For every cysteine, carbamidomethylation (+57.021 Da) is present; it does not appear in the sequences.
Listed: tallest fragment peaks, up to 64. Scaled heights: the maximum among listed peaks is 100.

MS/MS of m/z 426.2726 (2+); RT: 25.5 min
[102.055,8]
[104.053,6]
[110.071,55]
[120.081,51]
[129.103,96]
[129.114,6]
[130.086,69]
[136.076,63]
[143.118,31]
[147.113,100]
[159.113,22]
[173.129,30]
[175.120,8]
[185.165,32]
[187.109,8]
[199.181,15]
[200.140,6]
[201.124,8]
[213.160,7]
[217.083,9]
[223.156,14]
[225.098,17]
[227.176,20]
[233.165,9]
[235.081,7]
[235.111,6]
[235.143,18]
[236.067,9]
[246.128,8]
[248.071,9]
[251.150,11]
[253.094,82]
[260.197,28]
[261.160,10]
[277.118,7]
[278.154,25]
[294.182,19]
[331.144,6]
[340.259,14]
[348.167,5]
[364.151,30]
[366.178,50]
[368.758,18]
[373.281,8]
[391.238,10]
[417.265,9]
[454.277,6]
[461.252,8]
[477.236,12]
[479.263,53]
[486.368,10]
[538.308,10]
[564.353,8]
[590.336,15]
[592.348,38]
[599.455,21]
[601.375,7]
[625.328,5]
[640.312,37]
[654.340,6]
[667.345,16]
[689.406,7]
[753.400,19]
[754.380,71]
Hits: {"DHILLIK": 0.98}
Monoisotopic mass: 850.5276 Da
Backbone bonds with an ion: 6 of 6
Residues the ladder does not order: none
Peak annotations:
[102.055,8] (?)
[104.053,6] (?)
[110.071,55] (immonium H)
[120.081,51] (?)
[129.103,96] (y1-H2O)
[129.114,6] (?)
[130.086,69] (y1-NH3)
[136.076,63] (?)
[143.118,31] (?)
[147.113,100] (y1)
[159.113,22] (?)
[173.129,30] (?)
[175.120,8] (?)
[185.165,32] (?)
[187.109,8] (?)
[199.181,15] (int. IL-CO)
[200.140,6] (?)
[201.124,8] (?)
[213.160,7] (?)
[217.083,9] (?)
[223.156,14] (int. HI-CO)
[225.098,17] (a2)
[227.176,20] (int. IL)
[233.165,9] (?)
[235.081,7] (b2-H2O)
[235.111,6] (?)
[235.143,18] (?)
[236.067,9] (?)
[246.128,8] (?)
[248.071,9] (?)
[251.150,11] (int. HI)
[253.094,82] (b2)
[260.197,28] (y2)
[261.160,10] (?)
[277.118,7] (?)
[278.154,25] (?)
[294.182,19] (?)
[331.144,6] (?)
[340.259,14] (int. ILL)
[348.167,5] (b3-H2O)
[364.151,30] (?)
[366.178,50] (b3)
[368.758,18] (y6^2)
[373.281,8] (y3)
[391.238,10] (?)
[417.265,9] (precursor-H2O^2)
[454.277,6] (?)
[461.252,8] (b4-H2O)
[477.236,12] (?)
[479.263,53] (b4)
[486.368,10] (y4)
[538.308,10] (?)
[564.353,8] (a5)
[590.336,15] (?)
[592.348,38] (b5)
[599.455,21] (y5)
[601.375,7] (?)
[625.328,5] (?)
[640.312,37] (?)
[654.340,6] (?)
[667.345,16] (?)
[689.406,7] (?)
[753.400,19] (?)
[754.380,71] (?)

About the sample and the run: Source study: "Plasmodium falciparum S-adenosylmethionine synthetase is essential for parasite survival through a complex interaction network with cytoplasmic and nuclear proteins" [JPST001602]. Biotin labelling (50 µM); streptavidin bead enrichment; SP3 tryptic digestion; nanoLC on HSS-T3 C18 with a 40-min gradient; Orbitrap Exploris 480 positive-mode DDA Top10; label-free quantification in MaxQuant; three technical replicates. Experimental condition: organism: Plasmodium falciparum; strain: NF54; extract: streptavidin pull-down of biotinylated proteins; method: nanoLC-MS/MS Orbitrap Exploris 480 DDA positive mode. The protease here was trypsin. Precursors were fragmented using HCD.